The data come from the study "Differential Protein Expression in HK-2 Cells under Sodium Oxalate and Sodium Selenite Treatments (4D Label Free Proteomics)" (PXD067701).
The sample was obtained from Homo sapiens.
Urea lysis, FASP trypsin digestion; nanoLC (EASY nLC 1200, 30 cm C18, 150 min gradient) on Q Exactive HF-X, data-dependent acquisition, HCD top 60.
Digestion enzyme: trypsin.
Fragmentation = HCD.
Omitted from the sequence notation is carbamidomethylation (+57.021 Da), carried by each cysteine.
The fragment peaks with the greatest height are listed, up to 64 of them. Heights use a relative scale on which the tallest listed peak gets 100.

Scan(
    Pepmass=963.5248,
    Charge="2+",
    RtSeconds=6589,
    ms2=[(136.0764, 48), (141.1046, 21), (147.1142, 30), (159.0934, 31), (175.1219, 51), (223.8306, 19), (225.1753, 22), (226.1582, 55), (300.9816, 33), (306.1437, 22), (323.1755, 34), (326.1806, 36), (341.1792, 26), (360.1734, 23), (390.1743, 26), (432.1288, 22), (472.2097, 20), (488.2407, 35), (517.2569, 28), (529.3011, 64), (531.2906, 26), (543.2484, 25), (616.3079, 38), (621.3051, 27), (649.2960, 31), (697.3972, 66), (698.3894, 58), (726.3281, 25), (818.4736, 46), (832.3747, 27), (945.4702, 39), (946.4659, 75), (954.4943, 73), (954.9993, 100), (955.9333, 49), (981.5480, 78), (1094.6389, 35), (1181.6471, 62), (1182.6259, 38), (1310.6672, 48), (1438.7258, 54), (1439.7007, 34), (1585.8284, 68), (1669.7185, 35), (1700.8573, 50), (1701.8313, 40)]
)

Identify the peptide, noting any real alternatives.
KPDFGAESIYGGFLLGVR
Probability: 0.98

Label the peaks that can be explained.
954.9993 → prec-NH3^2+
981.5480 → y9
954.4943 → prec-H2O^2+
1585.8284 → y15
1181.6471 → y11
226.1582 → b2
175.1219 → y1
1700.8573 → y16
136.0764 → Y immonium
818.4736 → y8
945.4702 → b9
616.3079 → b6
1094.6389 → y10
488.2407 → b4
323.1755 → b3-H2O
832.3747 → b8
341.1792 → b3

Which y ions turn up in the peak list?
y1, y8, y9, y10, y11, y15 and y16.

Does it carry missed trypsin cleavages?
There are none.

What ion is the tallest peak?
m/z 954.9993: prec-NH3^2+, the whole peptide after loss of ammonia.